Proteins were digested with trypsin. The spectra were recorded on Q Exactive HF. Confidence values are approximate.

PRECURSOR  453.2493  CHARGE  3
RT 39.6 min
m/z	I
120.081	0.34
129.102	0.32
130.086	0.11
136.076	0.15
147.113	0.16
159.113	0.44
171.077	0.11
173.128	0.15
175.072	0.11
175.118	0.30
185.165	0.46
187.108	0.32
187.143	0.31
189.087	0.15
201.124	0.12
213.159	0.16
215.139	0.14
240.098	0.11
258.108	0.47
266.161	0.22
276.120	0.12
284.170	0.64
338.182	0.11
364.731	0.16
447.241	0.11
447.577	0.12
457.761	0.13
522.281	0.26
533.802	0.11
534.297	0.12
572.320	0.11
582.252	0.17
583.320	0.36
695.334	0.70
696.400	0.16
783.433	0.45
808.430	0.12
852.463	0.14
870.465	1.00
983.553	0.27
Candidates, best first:
* VSSTLSSLEGIHK - 0.99
Mods: none
Molecular formula: C58H100N16O21
Monoisotopic mass: 1356.7249 Da
Mass error: +0.9 ppm
Backbone bonds with an ion: 8 of 12
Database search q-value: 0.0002
Protein match: arginine kinase (AK, A0A4Y5WQE3)
Observed mass: 1356.726 Da
Annotated peaks:
129.102 y1-H2O
130.086 y1-NH3
147.113 y1
159.113 a2
171.077 int ST-H2O
173.128 int LS-CO
175.072 int SS
187.108 b2
187.143 int TL-CO
189.087 int ST
201.124 int LS
215.139 int TL
258.108 int SST-H2O
266.161 y2-H2O
276.120 int SST
284.170 y2
447.241 precursor-H2O^3+
447.577 precursor-NH3^3+
533.802 y10-H2O^2+
534.297 y10-NH3^2+
583.320 y5
696.400 y6
783.433 y7
852.463 y8-H2O
870.465 y8
983.553 y9